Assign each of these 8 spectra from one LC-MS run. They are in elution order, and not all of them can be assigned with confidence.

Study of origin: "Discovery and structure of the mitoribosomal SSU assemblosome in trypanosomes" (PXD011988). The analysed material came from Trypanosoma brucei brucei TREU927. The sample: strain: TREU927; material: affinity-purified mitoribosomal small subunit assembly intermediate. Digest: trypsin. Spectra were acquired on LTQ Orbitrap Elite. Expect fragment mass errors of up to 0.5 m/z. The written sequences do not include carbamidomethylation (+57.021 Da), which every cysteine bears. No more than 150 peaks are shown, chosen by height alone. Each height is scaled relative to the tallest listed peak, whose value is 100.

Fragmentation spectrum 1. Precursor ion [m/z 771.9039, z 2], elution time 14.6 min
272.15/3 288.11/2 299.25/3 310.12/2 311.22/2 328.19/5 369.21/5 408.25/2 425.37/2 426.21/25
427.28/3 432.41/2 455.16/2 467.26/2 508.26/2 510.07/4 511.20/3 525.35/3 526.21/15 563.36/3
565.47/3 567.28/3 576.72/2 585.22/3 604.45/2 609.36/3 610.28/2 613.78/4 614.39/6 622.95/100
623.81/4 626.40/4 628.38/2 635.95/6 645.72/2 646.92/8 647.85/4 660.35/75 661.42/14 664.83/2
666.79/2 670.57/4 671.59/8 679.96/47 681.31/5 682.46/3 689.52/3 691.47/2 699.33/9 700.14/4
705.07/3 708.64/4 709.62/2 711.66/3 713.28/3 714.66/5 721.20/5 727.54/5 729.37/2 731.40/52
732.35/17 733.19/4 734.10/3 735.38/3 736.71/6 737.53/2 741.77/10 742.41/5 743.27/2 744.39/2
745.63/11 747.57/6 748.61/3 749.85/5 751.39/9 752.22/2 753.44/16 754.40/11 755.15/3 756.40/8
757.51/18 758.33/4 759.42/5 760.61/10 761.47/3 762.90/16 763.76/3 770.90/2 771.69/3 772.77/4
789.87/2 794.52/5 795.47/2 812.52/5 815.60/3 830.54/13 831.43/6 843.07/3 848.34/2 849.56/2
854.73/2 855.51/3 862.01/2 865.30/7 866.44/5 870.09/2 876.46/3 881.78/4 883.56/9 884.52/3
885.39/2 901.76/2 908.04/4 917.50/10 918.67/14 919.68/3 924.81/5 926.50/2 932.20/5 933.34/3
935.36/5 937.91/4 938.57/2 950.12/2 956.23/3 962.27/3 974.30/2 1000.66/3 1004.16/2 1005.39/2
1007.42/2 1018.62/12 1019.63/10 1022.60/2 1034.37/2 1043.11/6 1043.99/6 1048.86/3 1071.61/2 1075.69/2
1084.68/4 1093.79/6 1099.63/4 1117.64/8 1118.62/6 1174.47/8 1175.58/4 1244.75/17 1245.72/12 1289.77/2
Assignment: ALNPETSVAPHGPPR
Confidence in the match: 99%
Modified residues: none
Error: -1.2 ppm
Measured neutral mass: 1541.793 Da
Cleavage: one end was not made by the enzyme
Fragment annotation: 622.95 -> y12 2+ | 660.35 -> y6 | 731.40 -> y7 | 679.96 -> y13 2+ | 426.21 -> y4 | 1244.75 -> y12 | 732.35 -> y7 isotope | 762.90 -> parent-H2O 2+ | 661.42 -> y6 isotope | 830.54 -> y8 | 1245.72 -> y12 isotope | 1018.62 -> y10 | 917.50 -> y9 | 883.56 -> b9 | 1117.64 -> b11 | 831.43 -> y8 isotope | 1118.62 -> b11 isotope | 369.21 -> y3 | 794.52 -> b8-H2O | 1099.63 -> b11-H2O | 626.40 -> b6 | 563.36 -> y5 | 525.35 -> b5 | 427.28 -> y4 isotope | 299.25 -> b3 | 713.28 -> b7 | 884.52 -> b9 isotope | 609.36 -> b6-NH3 | 272.15 -> y2 | 508.26 -> b5-NH3

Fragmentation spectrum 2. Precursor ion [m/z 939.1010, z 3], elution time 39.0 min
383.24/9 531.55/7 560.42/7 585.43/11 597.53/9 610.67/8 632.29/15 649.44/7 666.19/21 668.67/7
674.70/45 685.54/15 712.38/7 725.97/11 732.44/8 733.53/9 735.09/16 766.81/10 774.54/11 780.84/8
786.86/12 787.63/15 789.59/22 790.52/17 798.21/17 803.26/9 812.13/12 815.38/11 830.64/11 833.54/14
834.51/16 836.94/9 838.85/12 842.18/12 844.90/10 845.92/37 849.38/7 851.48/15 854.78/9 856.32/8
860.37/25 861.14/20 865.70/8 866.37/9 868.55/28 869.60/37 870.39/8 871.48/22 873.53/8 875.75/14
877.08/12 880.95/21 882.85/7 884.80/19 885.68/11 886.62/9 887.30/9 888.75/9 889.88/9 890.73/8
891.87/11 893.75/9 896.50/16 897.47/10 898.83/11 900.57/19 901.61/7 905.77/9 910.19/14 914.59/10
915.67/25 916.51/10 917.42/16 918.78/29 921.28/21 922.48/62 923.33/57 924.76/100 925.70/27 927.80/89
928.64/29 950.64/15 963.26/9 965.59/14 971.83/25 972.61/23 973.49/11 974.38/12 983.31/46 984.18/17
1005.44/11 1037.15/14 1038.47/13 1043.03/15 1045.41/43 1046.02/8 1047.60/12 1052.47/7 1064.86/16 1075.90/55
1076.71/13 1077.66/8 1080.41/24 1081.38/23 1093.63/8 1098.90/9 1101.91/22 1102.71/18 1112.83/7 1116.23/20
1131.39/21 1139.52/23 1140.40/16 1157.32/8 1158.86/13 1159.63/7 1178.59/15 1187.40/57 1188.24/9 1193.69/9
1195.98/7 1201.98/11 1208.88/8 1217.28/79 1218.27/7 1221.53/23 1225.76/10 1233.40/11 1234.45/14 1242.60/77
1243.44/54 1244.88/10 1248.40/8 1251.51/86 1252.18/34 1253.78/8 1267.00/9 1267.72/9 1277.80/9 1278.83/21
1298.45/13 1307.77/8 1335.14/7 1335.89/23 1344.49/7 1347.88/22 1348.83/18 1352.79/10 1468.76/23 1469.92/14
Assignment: no confident match
Measured neutral mass: 2814.281 Da

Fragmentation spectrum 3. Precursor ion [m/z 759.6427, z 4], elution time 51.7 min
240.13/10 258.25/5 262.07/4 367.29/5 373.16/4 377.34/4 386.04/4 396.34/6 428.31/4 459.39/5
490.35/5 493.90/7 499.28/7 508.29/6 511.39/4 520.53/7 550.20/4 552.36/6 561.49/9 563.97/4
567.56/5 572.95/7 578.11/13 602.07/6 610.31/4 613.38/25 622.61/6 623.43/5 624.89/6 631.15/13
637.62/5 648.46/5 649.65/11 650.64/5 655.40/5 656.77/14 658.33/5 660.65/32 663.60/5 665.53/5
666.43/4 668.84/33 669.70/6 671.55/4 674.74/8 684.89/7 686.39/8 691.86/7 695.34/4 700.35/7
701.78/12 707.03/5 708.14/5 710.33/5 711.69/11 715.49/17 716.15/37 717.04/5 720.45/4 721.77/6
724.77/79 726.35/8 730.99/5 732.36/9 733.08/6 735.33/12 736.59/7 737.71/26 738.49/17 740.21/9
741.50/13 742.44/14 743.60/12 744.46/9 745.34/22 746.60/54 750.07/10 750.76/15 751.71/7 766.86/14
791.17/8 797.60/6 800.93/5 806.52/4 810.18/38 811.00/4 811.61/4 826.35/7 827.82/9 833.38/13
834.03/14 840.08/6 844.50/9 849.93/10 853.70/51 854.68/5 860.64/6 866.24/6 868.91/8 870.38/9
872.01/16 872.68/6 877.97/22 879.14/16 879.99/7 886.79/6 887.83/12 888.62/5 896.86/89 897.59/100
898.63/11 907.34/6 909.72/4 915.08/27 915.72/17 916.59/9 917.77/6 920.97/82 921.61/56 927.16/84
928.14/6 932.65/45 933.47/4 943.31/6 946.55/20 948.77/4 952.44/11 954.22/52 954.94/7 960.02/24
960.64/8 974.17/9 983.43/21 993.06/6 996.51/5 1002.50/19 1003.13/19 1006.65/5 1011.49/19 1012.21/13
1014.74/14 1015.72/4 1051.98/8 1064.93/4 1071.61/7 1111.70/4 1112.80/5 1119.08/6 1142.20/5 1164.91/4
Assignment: ASVFDKPGLVGTASSSPN[Deamidated]AHGSQFFILTAK
Confidence in the match: 85%
Not ruled out: ASVFDKPGLVGTASSSPNAHGSQ[Deamidated]FFILTAK [10%]
The site of the modification is ambiguous.
Modified residues: deamidation on N18
Error: +0.6 ppm
Measured neutral mass: 3034.542 Da
Fragment annotation under the best match: 896.86 -> y17 2+ | 927.16 -> y27 3+ | 853.70 -> y16 2+ | 932.65 -> y18 2+ | 810.18 -> y15 2+ | 660.65 -> y12 2+ | 960.02 -> y28 3+ | 877.97 -> y26 3+ | 745.34 -> b7 | 1011.49 -> y20 2+ | 1014.74 -> b10 | 240.13 -> b3-H2O | 1071.61 -> b11 | 258.25 -> b3 | 648.46 -> b6 | 1111.70 -> y10 | 1015.72 -> b10 isotope

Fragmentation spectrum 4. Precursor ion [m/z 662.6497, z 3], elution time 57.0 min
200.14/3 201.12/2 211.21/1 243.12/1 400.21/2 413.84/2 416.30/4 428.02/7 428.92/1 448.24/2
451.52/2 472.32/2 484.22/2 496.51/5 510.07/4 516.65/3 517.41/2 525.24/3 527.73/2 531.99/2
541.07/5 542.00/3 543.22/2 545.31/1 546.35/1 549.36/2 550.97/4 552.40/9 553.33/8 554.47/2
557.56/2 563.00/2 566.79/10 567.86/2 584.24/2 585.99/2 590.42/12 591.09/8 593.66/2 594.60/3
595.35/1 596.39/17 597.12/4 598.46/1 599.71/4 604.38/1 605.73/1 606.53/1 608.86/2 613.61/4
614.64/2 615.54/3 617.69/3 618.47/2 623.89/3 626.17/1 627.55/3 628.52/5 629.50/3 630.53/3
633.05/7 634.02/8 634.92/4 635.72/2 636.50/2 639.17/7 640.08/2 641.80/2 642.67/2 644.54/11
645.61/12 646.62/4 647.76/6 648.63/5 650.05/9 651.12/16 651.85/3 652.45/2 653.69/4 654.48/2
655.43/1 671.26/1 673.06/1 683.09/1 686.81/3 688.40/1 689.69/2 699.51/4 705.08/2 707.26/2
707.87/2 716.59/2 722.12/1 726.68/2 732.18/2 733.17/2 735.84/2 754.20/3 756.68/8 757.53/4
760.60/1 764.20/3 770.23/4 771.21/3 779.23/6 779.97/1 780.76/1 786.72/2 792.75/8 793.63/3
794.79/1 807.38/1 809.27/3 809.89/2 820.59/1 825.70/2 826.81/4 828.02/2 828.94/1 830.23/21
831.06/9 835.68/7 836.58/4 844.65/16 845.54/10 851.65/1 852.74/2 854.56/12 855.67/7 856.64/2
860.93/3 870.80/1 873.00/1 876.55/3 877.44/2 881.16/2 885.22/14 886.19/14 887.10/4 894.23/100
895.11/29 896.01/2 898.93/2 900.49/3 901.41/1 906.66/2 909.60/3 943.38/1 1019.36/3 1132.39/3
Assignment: AQVMSEDGYIPLVELQR with a calcium ion in place of two protons (+37.947 Da) (unlocalised)
Confidence in the match: 90%
Measured neutral mass: 1984.927 Da
Fragment annotation: 894.23 -> y15 2+ | 844.65 -> y14 2+ | 854.56 -> y7 | 644.54 -> y5 | 566.79 -> b10 2+ | 855.67 -> y7 isotope | 416.30 -> y3 | 200.14 -> b2 | 1019.36 -> b9 | 1132.39 -> b10

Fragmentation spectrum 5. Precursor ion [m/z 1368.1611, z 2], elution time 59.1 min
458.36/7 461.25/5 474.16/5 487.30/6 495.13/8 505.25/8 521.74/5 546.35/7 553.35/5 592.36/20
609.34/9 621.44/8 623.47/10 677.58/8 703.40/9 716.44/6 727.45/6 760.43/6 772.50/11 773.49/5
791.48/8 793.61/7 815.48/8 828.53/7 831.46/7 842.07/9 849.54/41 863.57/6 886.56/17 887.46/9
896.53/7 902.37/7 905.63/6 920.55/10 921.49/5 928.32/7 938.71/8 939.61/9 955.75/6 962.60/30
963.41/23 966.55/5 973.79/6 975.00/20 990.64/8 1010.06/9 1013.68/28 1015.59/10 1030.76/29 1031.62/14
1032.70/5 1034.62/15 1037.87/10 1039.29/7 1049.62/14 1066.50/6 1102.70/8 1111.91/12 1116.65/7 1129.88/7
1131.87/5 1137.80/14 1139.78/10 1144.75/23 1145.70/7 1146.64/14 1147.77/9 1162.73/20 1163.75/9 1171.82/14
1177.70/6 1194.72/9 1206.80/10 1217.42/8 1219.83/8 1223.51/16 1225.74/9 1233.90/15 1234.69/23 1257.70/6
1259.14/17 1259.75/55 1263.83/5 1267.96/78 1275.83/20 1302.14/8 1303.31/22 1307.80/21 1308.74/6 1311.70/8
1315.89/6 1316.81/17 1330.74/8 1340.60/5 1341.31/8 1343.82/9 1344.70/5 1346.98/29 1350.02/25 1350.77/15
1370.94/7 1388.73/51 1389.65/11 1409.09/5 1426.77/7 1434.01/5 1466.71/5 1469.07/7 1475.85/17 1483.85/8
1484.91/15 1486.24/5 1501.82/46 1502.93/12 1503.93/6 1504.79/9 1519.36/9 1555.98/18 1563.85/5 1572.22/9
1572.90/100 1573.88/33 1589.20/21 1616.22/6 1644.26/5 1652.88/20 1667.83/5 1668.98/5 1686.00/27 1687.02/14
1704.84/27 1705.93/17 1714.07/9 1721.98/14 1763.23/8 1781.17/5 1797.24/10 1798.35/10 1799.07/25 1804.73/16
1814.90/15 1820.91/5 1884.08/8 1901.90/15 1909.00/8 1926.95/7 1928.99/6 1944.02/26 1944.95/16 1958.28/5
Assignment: LSPYKSDEEIALENDNTFFSSLSK picked at isotope +1
Confidence in the match: 99%
Modified residues: none
Measured neutral mass: 2734.308 Da (M+1 peak)
Fragment annotation: 1572.90 -> y14 | 1267.96 -> y22 2+ | 1259.75 -> y11 | 1388.73 -> y12 | 1501.82 -> y13 | 1573.88 -> y14 isotope | 1704.84 -> b15 | 1686.00 -> y15 | 1944.02 -> y17 | 1144.75 -> b10-H2O | 1162.73 -> b10 | 1475.85 -> b13 | 1705.93 -> b15 isotope | 1944.95 -> y17 isotope | 1814.90 -> y16 | 1049.62 -> b9 | 1687.02 -> y15 isotope | 1137.80 -> y20 2+ | 1502.93 -> y13 isotope | 1389.65 -> y12 isotope | 920.55 -> b8 | 1163.75 -> b10 isotope | 791.48 -> b7 | 815.48 -> y7 | 1483.85 -> y13-H2O | 1926.95 -> y17-NH3 | 461.25 -> b4 | 921.49 -> b8 isotope

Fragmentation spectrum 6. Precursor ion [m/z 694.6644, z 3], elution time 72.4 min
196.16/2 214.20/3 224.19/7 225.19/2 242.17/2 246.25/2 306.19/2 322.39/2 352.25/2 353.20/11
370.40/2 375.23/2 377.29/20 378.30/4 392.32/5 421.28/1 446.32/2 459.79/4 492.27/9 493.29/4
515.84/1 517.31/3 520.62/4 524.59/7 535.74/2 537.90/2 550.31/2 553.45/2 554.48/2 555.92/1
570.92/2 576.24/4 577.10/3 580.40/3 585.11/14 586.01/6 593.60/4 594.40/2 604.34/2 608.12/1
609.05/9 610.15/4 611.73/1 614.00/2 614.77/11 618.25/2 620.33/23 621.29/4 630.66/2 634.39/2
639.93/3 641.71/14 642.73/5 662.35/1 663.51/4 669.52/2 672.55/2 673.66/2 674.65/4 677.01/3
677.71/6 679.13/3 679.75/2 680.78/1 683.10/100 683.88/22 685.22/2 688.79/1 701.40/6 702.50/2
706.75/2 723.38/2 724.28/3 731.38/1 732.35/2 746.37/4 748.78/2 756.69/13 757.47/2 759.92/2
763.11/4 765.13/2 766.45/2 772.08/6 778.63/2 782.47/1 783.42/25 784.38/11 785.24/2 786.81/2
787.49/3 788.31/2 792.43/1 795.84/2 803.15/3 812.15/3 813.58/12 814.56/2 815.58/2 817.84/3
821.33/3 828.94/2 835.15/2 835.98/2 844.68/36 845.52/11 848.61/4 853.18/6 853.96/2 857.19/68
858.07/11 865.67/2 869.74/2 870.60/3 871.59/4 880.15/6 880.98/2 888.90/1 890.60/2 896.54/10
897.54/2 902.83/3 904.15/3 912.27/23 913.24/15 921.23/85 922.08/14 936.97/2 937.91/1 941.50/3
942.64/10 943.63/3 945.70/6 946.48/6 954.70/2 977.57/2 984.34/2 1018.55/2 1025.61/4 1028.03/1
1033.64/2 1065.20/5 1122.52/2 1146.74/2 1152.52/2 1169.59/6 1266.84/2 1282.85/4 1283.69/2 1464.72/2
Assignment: QIQSNFFGLELYQDAMR, carrying a sodium ion in place of a proton (+21.982 Da) at an undetermined site
Confidence in the match: 90%
Measured neutral mass: 2080.971 Da
Fragment annotation: 683.10 -> y11 2+ | 921.23 -> y15 2+ | 857.19 -> y14 2+ | 844.68 -> b14-H2O 2+ | 783.42 -> y6 | 620.33 -> y5 | 377.29 -> y3 | 585.11 -> b10-H2O 2+ | 756.69 -> y12 2+ | 813.58 -> y13 2+ | 353.20 -> b3-NH3 | 784.38 -> y6 isotope | 896.54 -> y7 | 492.27 -> y4 | 224.19 -> b2-H2O | 701.40 -> b6-NH3 | 378.30 -> y3 isotope | 621.29 -> y5 isotope | 493.29 -> y4 isotope | 214.20 -> a2 | 977.57 -> y16 2+ | 897.54 -> y7 isotope | 702.50 -> b6-NH3 isotope | 352.25 -> b3-H2O

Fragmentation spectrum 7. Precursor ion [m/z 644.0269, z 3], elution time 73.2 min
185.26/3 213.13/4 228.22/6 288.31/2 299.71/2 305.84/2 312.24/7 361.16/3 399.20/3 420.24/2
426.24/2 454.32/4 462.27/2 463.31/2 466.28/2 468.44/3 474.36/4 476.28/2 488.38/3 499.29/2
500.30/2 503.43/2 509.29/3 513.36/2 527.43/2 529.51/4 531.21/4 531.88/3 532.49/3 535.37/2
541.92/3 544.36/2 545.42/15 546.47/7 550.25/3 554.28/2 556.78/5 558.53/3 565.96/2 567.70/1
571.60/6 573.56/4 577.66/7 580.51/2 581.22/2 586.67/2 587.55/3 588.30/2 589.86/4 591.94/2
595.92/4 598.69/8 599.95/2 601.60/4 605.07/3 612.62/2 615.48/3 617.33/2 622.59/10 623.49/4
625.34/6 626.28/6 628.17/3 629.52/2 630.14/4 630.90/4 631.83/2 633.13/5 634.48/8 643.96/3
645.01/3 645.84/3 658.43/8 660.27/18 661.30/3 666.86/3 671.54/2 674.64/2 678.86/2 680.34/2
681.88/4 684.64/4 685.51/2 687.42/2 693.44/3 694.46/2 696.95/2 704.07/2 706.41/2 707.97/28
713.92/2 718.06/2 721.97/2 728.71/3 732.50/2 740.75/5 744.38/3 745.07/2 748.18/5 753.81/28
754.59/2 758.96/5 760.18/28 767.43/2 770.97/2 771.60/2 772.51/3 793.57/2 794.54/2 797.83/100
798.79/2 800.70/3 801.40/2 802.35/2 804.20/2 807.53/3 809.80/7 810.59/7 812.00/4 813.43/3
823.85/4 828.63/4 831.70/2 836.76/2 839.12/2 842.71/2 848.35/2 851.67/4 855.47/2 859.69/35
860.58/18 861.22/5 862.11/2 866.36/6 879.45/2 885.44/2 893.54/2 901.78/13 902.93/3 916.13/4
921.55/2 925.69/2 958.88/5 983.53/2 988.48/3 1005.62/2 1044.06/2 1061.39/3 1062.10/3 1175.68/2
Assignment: VLVLDNVDDPGLLGTVLR with a sodium ion in place of a proton (+21.982 Da) (unlocalised)
Confidence in the match: 90%
Measured neutral mass: 1929.059 Da
Fragment annotation: 859.69 -> y16 2+ | 753.81 -> y14 2+ | 545.42 -> y5 | 658.43 -> y6 | 312.24 -> b3 | 546.47 -> y5 isotope | 213.13 -> b2 | 828.63 -> y8 | 488.38 -> y4 | 925.69 -> y9 | 771.60 -> y7

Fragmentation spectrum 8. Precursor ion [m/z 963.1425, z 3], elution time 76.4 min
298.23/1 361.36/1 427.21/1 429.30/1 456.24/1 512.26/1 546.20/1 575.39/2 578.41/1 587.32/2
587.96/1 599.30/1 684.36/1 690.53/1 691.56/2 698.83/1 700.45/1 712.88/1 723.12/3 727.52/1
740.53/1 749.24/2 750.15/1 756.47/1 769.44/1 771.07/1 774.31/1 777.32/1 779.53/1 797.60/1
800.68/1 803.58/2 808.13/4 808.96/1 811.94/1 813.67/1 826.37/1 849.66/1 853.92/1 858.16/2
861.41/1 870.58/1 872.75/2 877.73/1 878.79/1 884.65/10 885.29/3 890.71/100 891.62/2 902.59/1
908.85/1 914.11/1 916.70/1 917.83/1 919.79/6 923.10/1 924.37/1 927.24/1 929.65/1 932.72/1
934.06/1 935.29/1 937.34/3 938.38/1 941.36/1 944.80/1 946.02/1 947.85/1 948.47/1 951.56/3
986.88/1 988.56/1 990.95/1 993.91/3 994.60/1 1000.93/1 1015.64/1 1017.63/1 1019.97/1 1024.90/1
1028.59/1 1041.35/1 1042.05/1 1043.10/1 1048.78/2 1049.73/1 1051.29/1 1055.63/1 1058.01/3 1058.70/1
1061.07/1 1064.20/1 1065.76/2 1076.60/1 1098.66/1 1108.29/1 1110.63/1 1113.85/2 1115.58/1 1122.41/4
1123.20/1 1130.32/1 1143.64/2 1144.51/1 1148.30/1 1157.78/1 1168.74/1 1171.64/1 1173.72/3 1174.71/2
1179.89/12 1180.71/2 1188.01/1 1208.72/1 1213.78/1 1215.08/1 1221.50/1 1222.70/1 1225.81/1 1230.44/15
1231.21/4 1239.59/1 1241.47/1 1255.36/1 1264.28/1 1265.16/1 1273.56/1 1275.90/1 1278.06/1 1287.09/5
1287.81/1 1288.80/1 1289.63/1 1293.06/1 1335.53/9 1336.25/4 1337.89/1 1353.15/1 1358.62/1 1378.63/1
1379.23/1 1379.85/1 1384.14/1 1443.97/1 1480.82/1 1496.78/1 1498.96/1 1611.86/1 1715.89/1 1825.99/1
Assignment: MSPLTDEQIEEGLRDPCLLDTLWR
Confidence in the match: 99%
Modified residues: only the fixed ones
Error: +5.7 ppm
Measured neutral mass: 2886.406 Da
Cleavage: one end was not made by the enzyme
Fragment annotation: 890.71 -> y22 3+ | 1230.44 -> y20 2+ | 1179.89 -> y19 2+ | 884.65 -> y22-H2O 3+ | 1335.53 -> y22 2+ | 919.79 -> y23 3+ | 1287.09 -> y21 2+ | 1122.41 -> y18 2+ | 808.13 -> y13 2+ | 937.34 -> y15 2+ | 1058.01 -> y17 2+ | 993.91 -> y16 2+ | 723.12 -> y11 2+ | 1173.72 -> y9 | 885.29 -> b8-NH3 | 575.39 -> y4 | 1174.71 -> y9 isotope